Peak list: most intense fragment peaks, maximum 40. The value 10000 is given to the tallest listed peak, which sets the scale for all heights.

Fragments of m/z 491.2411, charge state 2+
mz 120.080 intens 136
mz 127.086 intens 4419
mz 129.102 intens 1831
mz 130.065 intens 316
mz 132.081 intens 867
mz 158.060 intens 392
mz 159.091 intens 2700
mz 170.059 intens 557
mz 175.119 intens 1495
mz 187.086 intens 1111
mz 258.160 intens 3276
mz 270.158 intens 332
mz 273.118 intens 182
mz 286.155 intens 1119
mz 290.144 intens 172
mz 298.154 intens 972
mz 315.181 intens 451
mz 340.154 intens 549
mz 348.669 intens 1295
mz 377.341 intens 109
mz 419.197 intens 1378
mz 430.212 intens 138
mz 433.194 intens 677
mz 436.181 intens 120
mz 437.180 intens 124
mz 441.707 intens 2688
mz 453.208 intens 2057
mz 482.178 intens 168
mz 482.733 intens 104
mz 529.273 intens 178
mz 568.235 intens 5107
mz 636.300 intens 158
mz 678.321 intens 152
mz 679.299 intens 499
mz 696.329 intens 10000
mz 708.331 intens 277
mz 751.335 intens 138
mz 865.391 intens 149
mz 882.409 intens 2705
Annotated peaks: 175.119 = y1; 290.144 = y2; 453.208 = y3; 568.235 = y4; 696.329 = y5; 348.669 = y5(2+); 882.409 = y6; 441.707 = y6(2+); 286.155 = b2; 529.273 = b4; 273.118 = y2-NH3; 436.181 = y3-NH3; 678.321 = y5-H2O; 679.299 = y5-NH3; 340.154 = y5-NH3(2+); 433.194 = y6-NH3(2+); 258.160 = a2; 482.733 = parent-NH3(2+); 315.181 = internal WK; 159.091 = W immonium
Interpretation: VWKDYDR
Confidence: near certain, 99%
Molecular formula: C45H64N12O13
Mass error: -4.0 ppm
Explained intensity: 72%
Backbone bonds with an ion: 6 of 6
Protein: Reticulocalbin-1 (RCN1, Q15293)
Position in protein: 123-129
Taxon: Homo sapiens
Neutral mass: 980.468 Da

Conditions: The origin of the sample is Homo sapiens. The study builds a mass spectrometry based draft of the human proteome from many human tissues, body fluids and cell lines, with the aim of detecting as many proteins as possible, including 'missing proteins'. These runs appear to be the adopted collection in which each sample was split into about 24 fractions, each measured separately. Proteins were digested with trypsin. Frag. method: HCD.